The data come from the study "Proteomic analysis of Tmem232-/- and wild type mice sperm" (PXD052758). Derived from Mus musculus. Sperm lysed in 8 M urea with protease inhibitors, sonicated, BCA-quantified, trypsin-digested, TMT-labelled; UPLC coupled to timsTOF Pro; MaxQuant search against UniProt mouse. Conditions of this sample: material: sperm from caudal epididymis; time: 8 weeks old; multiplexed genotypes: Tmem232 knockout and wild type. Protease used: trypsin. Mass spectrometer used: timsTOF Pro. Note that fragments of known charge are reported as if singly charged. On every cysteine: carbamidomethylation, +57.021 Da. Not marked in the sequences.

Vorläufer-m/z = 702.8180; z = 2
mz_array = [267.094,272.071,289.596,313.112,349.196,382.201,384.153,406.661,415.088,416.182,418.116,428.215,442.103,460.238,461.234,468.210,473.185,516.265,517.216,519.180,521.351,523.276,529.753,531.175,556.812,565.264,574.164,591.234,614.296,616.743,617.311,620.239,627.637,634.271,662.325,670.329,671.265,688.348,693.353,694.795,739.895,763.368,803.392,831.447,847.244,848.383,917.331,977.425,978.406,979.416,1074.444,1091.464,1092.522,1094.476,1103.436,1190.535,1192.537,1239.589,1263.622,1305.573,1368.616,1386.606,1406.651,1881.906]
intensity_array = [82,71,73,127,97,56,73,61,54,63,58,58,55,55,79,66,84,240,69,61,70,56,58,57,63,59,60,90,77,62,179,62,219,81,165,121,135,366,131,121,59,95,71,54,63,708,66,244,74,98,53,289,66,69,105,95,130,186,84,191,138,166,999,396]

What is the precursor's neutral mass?
Taking the proton mass 1.00728 off the m/z and then multiplying by 2 gives 1403.621 Da.

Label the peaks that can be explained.
416.18  y7-NH3++
428.22  b4
516.27  y4
617.31  y5
670.33  y6-H2O
688.35  y6
848.38  y7
977.43  y8
1074.44  y9-NH3
1091.46  y9
1190.54  y10
1305.57  y11

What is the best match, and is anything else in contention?
#1 VDVNECATGFHR - 0.99

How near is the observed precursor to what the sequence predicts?
Expected m/z 702.8199; deviation -2.7 ppm.